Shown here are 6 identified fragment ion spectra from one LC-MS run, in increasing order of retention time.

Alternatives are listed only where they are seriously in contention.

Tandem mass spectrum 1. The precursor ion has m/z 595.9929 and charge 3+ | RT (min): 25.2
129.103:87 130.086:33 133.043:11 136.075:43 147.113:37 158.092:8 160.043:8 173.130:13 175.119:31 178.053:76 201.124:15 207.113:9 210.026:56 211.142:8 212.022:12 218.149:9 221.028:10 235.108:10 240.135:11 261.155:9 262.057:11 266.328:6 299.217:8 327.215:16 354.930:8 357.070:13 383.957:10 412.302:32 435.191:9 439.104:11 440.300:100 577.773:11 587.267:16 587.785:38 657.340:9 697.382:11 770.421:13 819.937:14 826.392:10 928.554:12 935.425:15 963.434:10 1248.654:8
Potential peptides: {"RGLLPC[Carbamidomethyl]C[Carbamidomethyl]GSTVRPIAK via the M+1 peak": "very likely, 90%"}
Mods: carbamidomethylation on C6 and carbamidomethylation on C7
Monoisotopic mass: 1783.9549 Da
Backbone bonds with an ion: 6 of 15
Order taken from the database: R1-L3, P5-C6, G8-I14
Explained peaks:
129.103 87 y1-H2O+
130.086 33 y1-NH3+
133.043 11 immonium C(cam)
136.075 43 unknown
147.113 37 y1+
158.092 8 unknown
160.043 8 unknown
173.130 13 unknown
175.119 31 unknown
178.053 76 unknown
201.124 15 y2-NH3+
207.113 9 unknown
210.026 56 unknown
211.142 8 unknown
212.022 12 unknown
218.149 9 y2+
221.028 10 unknown
235.108 10 unknown
240.135 11 unknown
261.155 9 unknown
262.057 11 unknown
266.328 6 unknown
299.217 8 a3+
327.215 16 b3+
354.930 8 unknown
357.070 13 unknown
383.957 10 unknown
412.302 32 a4+
435.191 9 unknown
439.104 11 unknown
440.300 100 b4+
577.773 11 unknown
587.267 16 unknown
587.785 38 unknown
657.340 9 unknown
697.382 11 b6+
770.421 13 unknown
819.937 14 b15++
826.392 10 unknown
928.554 12 y9+
935.425 15 unknown
963.434 10 unknown
1248.654 8 unknown

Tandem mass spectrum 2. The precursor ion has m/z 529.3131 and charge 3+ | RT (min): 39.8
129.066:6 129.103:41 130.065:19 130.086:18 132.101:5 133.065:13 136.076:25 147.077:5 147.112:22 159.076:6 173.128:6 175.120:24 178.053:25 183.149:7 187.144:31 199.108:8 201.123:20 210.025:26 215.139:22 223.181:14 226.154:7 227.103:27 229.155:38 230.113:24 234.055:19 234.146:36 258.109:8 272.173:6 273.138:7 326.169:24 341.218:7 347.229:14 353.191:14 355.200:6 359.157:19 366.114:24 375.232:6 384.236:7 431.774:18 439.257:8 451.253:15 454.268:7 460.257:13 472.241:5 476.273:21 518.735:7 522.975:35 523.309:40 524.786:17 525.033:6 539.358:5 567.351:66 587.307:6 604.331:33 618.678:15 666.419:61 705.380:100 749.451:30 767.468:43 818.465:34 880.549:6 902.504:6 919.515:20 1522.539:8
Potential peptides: {"KPEVLVTLTQELSK via the M+1 peak": "near certain, 99%"}
Mods: none
Monoisotopic mass: 1583.9134 Da
Backbone bonds with an ion: 12 of 13
Order taken from the database: K1-P2
Explained peaks:
129.066 6 unknown
129.103 41 y1-H2O+
130.065 19 unknown
130.086 18 y1-NH3+
132.101 5 unknown
133.065 13 unknown
136.076 25 unknown
147.077 5 unknown
147.112 22 y1+
159.076 6 unknown
173.128 6 int(VT-CO)
175.120 24 unknown
178.053 25 unknown
183.149 7 unknown
187.144 31 int(TL-CO)
199.108 8 int(PE-CO)
201.123 20 int(VT)
210.025 26 unknown
215.139 22 int(TL)
223.181 14 unknown
226.154 7 b2+
227.103 27 int(PE)
229.155 38 unknown
230.113 24 int(TQ)
234.055 19 unknown
234.146 36 y2+
258.109 8 int(QE)
272.173 6 unknown
273.138 7 unknown
326.169 24 int(PEV)
341.218 7 unknown
347.229 14 y3+
353.191 14 y6++
355.200 6 b3+
359.157 19 int(TQE)
366.114 24 unknown
375.232 6 b7-H2O++
384.236 7 b7++
431.774 18 b8-H2O++
439.257 8 int(PEVL)
451.253 15 y8-H2O++
454.268 7 b4+
460.257 13 y8++
472.241 5 int(LTQE)
476.273 21 y4+
518.735 7 unknown
522.975 35 parent-H2O+++
523.309 40 parent-NH3+++
524.786 17 unknown
525.033 6 unknown
539.358 5 a5+
567.351 66 b5+
587.307 6 y5-NH3+
604.331 33 y5+
618.678 15 unknown
666.419 61 b6+
705.380 100 y6+
749.451 30 b7-H2O+
767.468 43 b7+
818.465 34 y7+
880.549 6 b8+
902.504 6 unknown
919.515 20 y8+
1522.539 8 unknown

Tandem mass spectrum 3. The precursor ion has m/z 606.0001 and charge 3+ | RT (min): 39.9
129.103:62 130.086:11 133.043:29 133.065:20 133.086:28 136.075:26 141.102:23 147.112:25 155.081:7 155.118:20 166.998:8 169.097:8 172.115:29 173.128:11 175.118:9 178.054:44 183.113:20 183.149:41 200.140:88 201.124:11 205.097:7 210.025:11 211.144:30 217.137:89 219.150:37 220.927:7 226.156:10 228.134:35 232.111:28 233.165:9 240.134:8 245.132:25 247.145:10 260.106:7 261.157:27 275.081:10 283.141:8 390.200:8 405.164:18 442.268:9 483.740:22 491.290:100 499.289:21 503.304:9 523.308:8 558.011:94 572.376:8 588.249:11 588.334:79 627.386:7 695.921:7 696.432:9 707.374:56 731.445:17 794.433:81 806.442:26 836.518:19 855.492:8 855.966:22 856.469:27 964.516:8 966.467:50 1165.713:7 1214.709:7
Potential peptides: {"NINC[Carbamidomethyl]VFIVLDKGPPTK via the M+1 peak": "very likely, 90%"}
Mods: carbamidomethylation on C4
Monoisotopic mass: 1813.9760 Da
Backbone bonds with an ion: 7 of 15
Order taken from the database: N1-I2, N3-V5, F6-V8, L9-D10, P13-T15
Explained peaks:
129.103 62 y1-H2O+
130.086 11 y1-NH3+
133.043 29 immonium C(cam)
133.065 20 unknown
133.086 28 unknown
136.075 26 unknown
141.102 23 unknown
147.112 25 y1+
155.081 7 unknown
155.118 20 unknown
166.998 8 unknown
169.097 8 unknown
172.115 29 unknown
173.128 11 unknown
175.118 9 unknown
178.054 44 unknown
183.113 20 unknown
183.149 41 unknown
200.140 88 a2+
201.124 11 unknown
205.097 7 unknown
210.025 11 unknown
211.144 30 unknown
217.137 89 unknown
219.150 37 unknown
220.927 7 unknown
226.156 10 unknown
228.134 35 b2+
232.111 28 unknown
233.165 9 unknown
240.134 8 unknown
245.132 25 unknown
247.145 10 unknown
260.106 7 unknown
261.157 27 unknown
275.081 10 unknown
283.141 8 unknown
390.200 8 unknown
405.164 18 unknown
442.268 9 y4+
483.740 22 unknown
491.290 100 unknown
499.289 21 y5+
503.304 9 unknown
523.308 8 unknown
558.011 94 unknown
572.376 8 unknown
588.249 11 unknown
588.334 79 unknown
627.386 7 y6+
695.921 7 unknown
696.432 9 unknown
707.374 56 unknown
731.445 17 unknown
794.433 81 y14++
806.442 26 unknown
836.518 19 unknown
855.492 8 y8+
855.966 22 unknown
856.469 27 unknown
964.516 8 unknown
966.467 50 unknown
1165.713 7 unknown
1214.709 7 y11+

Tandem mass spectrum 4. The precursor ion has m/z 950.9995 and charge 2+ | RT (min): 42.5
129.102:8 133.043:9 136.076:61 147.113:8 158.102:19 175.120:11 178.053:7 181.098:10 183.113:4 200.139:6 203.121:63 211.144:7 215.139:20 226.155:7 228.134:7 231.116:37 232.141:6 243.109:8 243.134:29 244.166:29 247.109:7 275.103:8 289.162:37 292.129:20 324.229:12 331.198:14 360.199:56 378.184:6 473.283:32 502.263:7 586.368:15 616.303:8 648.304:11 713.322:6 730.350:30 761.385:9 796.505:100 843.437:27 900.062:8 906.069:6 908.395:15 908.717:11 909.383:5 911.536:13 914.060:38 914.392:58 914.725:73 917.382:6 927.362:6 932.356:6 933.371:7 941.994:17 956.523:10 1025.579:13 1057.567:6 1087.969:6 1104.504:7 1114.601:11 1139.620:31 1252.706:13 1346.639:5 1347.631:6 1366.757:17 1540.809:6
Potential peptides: {"IEYQNLNNDPLLLAGGR via the M+1 peak": "near certain, 99%"}
Mods: none
Monoisotopic mass: 1898.9850 Da
Backbone bonds with an ion: 13 of 16
Order taken from the database: I1-E2, Y3-Q4, P10-L11
Explained peaks:
129.102 8 unknown
133.043 9 unknown
136.076 61 immonium Y
147.113 8 unknown
158.102 19 unknown
175.120 11 y1+
178.053 7 unknown
181.098 10 unknown
183.113 4 unknown
200.139 6 int(NL-CO)
203.121 63 unknown
211.144 7 int(PL)
215.139 20 a2+
226.155 7 unknown
228.134 7 int(NL)
231.116 37 unknown
232.141 6 y2+
243.109 8 int(QN)
243.134 29 b2+
244.166 29 unknown
247.109 7 unknown
275.103 8 unknown
289.162 37 y3+
292.129 20 int(YQ)
324.229 12 int(PLL)
331.198 14 unknown
360.199 56 y4+
378.184 6 unknown
473.283 32 y5+
502.263 7 unknown
586.368 15 y6+
616.303 8 unknown
648.304 11 b5+
713.322 6 unknown
730.350 30 unknown
761.385 9 b6+
796.505 100 y8+
843.437 27 unknown
900.062 8 unknown
906.069 6 unknown
908.395 15 unknown
908.717 11 unknown
909.383 5 unknown
911.536 13 y9+
914.060 38 unknown
914.392 58 unknown
914.725 73 unknown
917.382 6 unknown
927.362 6 unknown
932.356 6 unknown
933.371 7 unknown
941.994 17 parent-NH3++
956.523 10 unknown
1025.579 13 y10+
1057.567 6 unknown
1087.969 6 unknown
1104.504 7 b9+
1114.601 11 unknown
1139.620 31 y11+
1252.706 13 y12+
1346.639 5 unknown
1347.631 6 unknown
1366.757 17 y13+
1540.809 6 b13+

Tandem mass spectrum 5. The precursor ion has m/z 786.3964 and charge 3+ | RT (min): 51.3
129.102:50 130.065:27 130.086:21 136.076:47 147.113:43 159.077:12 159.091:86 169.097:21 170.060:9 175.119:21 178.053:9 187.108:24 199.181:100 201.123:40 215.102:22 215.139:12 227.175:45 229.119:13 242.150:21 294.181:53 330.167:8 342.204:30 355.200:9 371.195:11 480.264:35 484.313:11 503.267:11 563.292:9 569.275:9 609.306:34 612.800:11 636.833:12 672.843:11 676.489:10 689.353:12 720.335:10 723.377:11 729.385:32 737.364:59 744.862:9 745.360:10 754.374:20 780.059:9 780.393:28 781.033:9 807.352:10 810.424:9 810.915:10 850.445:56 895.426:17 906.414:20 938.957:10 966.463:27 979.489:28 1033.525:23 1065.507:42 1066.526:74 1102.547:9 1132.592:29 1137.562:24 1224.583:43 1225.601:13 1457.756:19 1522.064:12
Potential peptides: {"IIDLDKDGYVSASELQEWFK via the M+1 peak": "near certain, 99%"}
Mods: none
Monoisotopic mass: 2355.1634 Da
Backbone bonds with an ion: 13 of 19
Order taken from the database: L4-Y9
Explained peaks:
129.102 50 y1-H2O+
130.065 27 unknown
130.086 21 y1-NH3+
136.076 47 immonium Y
147.113 43 y1+
159.077 12 int(SA)
159.091 86 immonium W
169.097 21 int(VS-H2O)
170.060 9 unknown
175.119 21 unknown
178.053 9 unknown
187.108 24 int(VS)
199.181 100 a2+
201.123 40 int(ID-CO)
215.102 22 unknown
215.139 12 unknown
227.175 45 b2+
229.119 13 int(ID)
242.150 21 int(LQ)
294.181 53 y2+
330.167 8 int(SEL)
342.204 30 b3+
355.200 9 unknown
371.195 11 int(ELQ)
480.264 35 y3+
484.313 11 unknown
503.267 11 unknown
563.292 9 unknown
569.275 9 y9++
609.306 34 y4+
612.800 11 y10++
636.833 12 b12-H2O++
672.843 11 unknown
676.489 10 unknown
689.353 12 b13++
720.335 10 y5-NH3+
723.377 11 unknown
729.385 32 unknown
737.364 59 y5+
744.862 9 b14-H2O++
745.360 10 b14-NH3++
754.374 20 unknown
780.059 9 parent-H2O+++
780.393 28 parent-NH3+++
781.033 9 unknown
807.352 10 unknown
810.424 9 b15++
810.915 10 unknown
850.445 56 y6+
895.426 17 unknown
906.414 20 unknown
938.957 10 b17++
966.463 27 unknown
979.489 28 y7+
1033.525 23 b9+
1065.507 42 y18++
1066.526 74 y8+
1102.547 9 unknown
1132.592 29 b10+
1137.562 24 y9+
1224.583 43 y10+
1225.601 13 unknown
1457.756 19 unknown
1522.064 12 unknown

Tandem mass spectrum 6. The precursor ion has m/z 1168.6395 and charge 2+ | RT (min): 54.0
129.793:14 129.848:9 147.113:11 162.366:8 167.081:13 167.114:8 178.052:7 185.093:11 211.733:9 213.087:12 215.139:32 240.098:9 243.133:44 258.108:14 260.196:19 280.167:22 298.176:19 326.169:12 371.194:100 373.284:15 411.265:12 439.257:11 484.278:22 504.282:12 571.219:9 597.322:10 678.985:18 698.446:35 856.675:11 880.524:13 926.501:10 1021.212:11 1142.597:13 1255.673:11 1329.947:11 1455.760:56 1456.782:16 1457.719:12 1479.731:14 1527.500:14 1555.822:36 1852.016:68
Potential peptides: {"LEQLPSLVAEINSENPDLILK via the M+1 peak": "near certain, 99%"}
Mods: none
Monoisotopic mass: 2334.2682 Da
Backbone bonds with an ion: 10 of 20
Order taken from the database: L1-E2, P5-V8, A9-E10, N12-N15, P16-L18
Explained peaks:
129.793 14 unknown
129.848 9 unknown
147.113 11 y1+
162.366 8 unknown
167.081 13 int(PS-H2O)
167.114 8 unknown
178.052 7 unknown
185.093 11 int(PS)
211.733 9 unknown
213.087 12 int(PD)
215.139 32 a2+
240.098 9 int(EQ-H2O)
243.133 44 b2+
258.108 14 int(EQ)
260.196 19 y2+
280.167 22 int(LPS-H2O)
298.176 19 int(LPS)
326.169 12 int(PDL)
371.194 100 b3+
373.284 15 y3+
411.265 12 unknown
439.257 11 int(PDLI)
484.278 22 b4+
504.282 12 unknown
571.219 9 unknown
597.322 10 int(PSLVAE)
678.985 18 unknown
698.446 35 y6+
856.675 11 unknown
880.524 13 b8+
926.501 10 y17++
1021.212 11 unknown
1142.597 13 y10+
1255.673 11 y11+
1329.947 11 unknown
1455.760 56 y13+
1456.782 16 unknown
1457.719 12 unknown
1479.731 14 unknown
1527.500 14 unknown
1555.822 36 unknown
1852.016 68 y17+

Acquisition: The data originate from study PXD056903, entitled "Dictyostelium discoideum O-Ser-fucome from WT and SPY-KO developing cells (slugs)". The analysed material came from Dictyostelium discoideum. O-fucosylated proteins of Dictyostelium discoideum slugs were captured by immunoprecipitation with anti-O-Ser-fucose antibodies. Wild-type AX3 was compared with a spy knockout lacking the O-fucosyltransferase, using three biological replicates with three technical replicates each. Sample details: strain: AX3; genotype: wild type; treatment: immunoprecipitation with anti-O-Ser-fucose antibody; extract: anti-FOS immunoprecipitate. Digestion was done with trypsin. Acquired on Q Exactive Plus with HCD.